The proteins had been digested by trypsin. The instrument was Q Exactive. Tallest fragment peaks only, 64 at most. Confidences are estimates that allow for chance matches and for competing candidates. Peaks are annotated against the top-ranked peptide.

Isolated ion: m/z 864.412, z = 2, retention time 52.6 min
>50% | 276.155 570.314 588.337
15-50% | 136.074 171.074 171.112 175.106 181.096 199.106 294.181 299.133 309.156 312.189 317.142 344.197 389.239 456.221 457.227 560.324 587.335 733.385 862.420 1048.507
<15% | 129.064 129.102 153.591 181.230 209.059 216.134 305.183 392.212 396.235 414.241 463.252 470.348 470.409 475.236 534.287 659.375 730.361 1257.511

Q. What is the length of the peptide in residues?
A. 17 residues long.

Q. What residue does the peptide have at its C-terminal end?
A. It is lysine (K).

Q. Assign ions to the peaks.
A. 305.183: y_3+ +GTK, 392.212: y_4+ +S, 463.252: y_5+ +A, 534.287: y_6+ +A, 733.385: y_9+ +GAA, 862.420: y_10+ +E, 1048.507: y_11+ +W, 317.142: b_3+ +STQ, 129.102: y_1-H2O+, 171.074: b_2-H2O+, 299.133: b_3-H2O+, 136.074: immonium Y

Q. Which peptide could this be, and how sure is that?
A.
* STQVTYWEGAAAASGTK (almost certain, 99%)